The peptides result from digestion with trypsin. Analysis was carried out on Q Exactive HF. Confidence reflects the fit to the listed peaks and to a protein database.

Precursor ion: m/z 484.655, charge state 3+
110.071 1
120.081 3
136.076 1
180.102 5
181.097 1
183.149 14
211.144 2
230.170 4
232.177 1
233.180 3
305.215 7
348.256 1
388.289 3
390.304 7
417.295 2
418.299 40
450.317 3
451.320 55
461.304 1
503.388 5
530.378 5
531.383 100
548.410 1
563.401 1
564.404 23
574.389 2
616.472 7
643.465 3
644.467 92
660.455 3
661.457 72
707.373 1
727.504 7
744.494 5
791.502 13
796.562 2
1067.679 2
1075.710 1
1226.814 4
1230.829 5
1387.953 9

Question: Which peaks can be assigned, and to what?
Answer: 451.32 y1; 564.40 y2; 661.46 y3; 418.30 b1; 531.38 b2; 644.47 b3; 791.50 b4; 744.49 y4-CH4SO; 727.50 b4-CH4SO; 390.30 a1; 503.39 a2; 616.47 a3; 183.15 internal PL-CO; 211.14 internal PL; 305.22 cleaved tag

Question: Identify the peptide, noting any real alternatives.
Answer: {"[TMTpro]-LLLM[Oxidation]PLK[TMTpro]": 0.99}

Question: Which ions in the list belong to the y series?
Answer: y1, y2 and y3.

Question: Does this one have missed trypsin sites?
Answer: No, none.